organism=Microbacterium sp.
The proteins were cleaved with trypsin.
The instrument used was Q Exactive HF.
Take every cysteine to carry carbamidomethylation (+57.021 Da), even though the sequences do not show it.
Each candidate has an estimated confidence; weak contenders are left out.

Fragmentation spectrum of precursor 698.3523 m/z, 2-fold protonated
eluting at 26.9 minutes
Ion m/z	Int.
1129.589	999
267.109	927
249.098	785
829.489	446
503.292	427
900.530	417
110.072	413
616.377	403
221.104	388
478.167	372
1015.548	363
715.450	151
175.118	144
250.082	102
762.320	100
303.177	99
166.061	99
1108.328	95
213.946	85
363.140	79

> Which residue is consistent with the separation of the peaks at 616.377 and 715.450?
The observed gap, 99.073, agrees with the residue mass of valine (V), 99.068.

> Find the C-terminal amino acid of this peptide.
Arginine, i.e. R.

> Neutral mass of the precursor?
1394.690 Da, where the mass equals 2 times (m/z − 1.00728).

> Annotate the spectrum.
- y1, 175.118
- y3, 303.177
- y5, 503.292
- y6, 616.377
- y7, 715.450
- y8, 829.489
- y9, 900.530
- y10, 1015.548
- y11, 1129.589
- b2, 267.109
- b2-H2O, 249.098
- b3-H2O, 363.140
- b4-H2O, 478.167
- b7-H2O, 762.320
- immonium H, 110.072

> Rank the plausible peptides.
EHNDANVISIGAR (99%)

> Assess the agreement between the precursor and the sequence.
Computed m/z 698.3524, giving -0.1 ppm error.

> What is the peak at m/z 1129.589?
Assignment for m/z 1129.589: y11, i.e. the last 11 residues (NDANVISIGAR), charge 1+.

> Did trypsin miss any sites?
Missed sites: 0.